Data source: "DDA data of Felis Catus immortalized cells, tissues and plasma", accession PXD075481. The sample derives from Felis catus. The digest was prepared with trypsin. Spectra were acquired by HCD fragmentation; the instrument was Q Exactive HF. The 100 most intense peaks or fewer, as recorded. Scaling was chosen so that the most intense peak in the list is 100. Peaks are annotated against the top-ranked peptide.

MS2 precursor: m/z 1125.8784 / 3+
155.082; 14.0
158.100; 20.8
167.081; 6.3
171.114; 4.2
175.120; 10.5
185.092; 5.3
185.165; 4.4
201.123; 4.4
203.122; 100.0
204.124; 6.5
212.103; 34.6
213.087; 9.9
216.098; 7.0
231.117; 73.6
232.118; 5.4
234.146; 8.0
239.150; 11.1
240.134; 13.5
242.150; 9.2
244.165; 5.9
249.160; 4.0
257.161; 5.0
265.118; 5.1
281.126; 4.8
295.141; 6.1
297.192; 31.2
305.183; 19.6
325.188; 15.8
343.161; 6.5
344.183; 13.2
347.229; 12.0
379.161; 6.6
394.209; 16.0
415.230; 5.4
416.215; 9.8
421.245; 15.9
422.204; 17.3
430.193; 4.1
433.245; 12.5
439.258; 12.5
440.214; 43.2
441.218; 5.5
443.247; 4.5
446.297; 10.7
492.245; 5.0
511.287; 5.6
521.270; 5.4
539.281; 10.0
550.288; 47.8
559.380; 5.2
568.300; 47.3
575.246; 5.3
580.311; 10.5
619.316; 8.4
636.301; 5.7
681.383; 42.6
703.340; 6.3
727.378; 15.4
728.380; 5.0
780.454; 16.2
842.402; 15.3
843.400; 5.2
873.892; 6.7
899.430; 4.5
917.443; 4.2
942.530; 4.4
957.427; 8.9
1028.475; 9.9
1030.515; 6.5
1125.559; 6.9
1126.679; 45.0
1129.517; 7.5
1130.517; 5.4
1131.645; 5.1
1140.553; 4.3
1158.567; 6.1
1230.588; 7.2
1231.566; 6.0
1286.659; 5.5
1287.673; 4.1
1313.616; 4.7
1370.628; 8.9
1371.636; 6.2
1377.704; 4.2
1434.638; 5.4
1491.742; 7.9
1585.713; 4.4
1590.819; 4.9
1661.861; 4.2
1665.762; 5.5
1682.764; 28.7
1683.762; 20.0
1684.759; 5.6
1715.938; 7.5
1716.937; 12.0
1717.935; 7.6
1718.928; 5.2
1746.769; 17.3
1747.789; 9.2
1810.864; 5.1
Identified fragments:
305.183,y3 +GTK
433.245,y4 +Q
580.311,y5 +F
727.378,y6 +F
842.402,y7 +D
957.427,y8 +D
1028.475,y9 +A
1129.517,y10 +T
1230.588,y11 +T
1434.638,y13 +GM(ox)
1746.769,y16 +PSQ
873.892,y16^2
231.117,b2 +MV
415.230,y4-18
416.215,y4-17
1370.628,y13-64
1585.713,y15-64
1682.764,y16-64
1810.864,y17-64
203.122,a2
212.103,int(PGG)
325.188,int(IPGG)
343.161,int(GGID)
379.161,int(NTY)
430.193,int(DVNT)
440.214,int(PGGID)
492.245,int(NTYL)
539.281,int(PGGIDV)
204.124,a2 M+1
232.118,b2 M+1
441.218,int(PGGID) M+1
728.380,y6 M+1
843.400,y7 M+1
1130.517,y10 M+1
1371.636,y13-64 M+1
1683.762,y16-64 M+1
1684.759,y16-64 M+2
Candidate: MVIPGGIDVNTYLQKPSQGM(ox)TTADDFFQGTK
Reliability: strong
Elemental formula: C148H231N37O49S2; Monoisotopic mass: 3374.6163 Da; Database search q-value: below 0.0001; Protein's organism: Felis catus; Measured neutral mass: 3374.613 Da; Order not shown by the fragments: M1-V2, I3-K15, P16-Q18, G19-M20, G29-K31